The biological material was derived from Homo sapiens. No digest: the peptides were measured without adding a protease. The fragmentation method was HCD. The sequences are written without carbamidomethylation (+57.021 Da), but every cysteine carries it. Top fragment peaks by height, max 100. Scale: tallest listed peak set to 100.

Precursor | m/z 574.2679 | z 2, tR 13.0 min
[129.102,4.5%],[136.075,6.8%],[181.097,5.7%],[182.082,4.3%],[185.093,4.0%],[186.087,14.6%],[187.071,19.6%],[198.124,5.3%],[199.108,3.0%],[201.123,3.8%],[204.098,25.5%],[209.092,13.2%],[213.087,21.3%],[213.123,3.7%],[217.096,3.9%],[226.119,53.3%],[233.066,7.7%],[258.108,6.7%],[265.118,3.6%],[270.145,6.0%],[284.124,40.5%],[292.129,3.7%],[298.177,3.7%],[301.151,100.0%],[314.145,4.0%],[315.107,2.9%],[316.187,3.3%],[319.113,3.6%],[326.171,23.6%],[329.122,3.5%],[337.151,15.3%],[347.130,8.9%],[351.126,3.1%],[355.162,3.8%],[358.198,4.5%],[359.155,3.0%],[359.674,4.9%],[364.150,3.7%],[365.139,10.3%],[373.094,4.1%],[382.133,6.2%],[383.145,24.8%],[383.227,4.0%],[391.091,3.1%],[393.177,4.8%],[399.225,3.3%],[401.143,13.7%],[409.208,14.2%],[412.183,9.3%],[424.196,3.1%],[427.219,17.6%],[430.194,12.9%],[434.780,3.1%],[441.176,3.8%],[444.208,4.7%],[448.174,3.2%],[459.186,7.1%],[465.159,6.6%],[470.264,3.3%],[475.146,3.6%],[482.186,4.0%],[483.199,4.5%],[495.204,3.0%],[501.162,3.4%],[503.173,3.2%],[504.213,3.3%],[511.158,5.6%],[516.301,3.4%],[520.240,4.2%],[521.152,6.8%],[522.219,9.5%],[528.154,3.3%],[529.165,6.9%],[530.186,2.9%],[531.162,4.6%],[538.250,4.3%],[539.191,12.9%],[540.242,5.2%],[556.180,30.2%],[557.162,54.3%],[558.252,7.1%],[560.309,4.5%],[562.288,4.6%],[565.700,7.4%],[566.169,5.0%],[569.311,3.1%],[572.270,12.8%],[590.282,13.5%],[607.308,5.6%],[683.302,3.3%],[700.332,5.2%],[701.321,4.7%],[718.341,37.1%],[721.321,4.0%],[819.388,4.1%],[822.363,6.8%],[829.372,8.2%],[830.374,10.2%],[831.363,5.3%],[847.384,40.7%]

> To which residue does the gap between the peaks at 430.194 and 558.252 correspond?
Difference 128.058, in line with glutamine (Q) (residue mass 128.059).

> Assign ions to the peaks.
- 136.075: immonium Y
- 185.093: a2
- 186.087: y2-H2O
- 187.071: y2-NH3
- 198.124: internal-PQ-CO
- 204.098: y2
- 213.087: b2
- 226.119: internal-PQ
- 258.108: internal-QE
- 265.118: internal-TY
- 284.124: y3-NH3
- 292.129: internal-YQ
- 298.177: a3
- 301.151: y3
- 326.171: b3
- 337.151: internal-QEP-H2O
- 355.162: internal-QEP
- 393.177: internal-TYQ
- 399.225: a4
- 409.208: b4-H2O
- 412.183: y4-H2O
- 427.219: b4
- 430.194: y4
- 522.219: internal-TYQE
- 540.242: y5-H2O
- 558.252: y5
- 562.288: a5
- 572.270: b5-H2O
- 590.282: b5
- 700.332: b6-H2O
- 701.321: b6-NH3
- 718.341: b6
- 721.321: y6
- 819.388: a7
- 822.363: y7
- 829.372: b7-H2O
- 847.384: b7

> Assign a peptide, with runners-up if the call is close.
PDITYQEPQG [very high, 99%]

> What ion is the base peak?
Ion: y3. m/z: 301.151. Corresponds to the last 3 residues (PQG), charge 1+.

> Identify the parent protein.
Coiled-coil-helix-coiled-coil-helix domain-containing protein 2 (CHCHD2, Q9Y6H1), residues 95 to 104.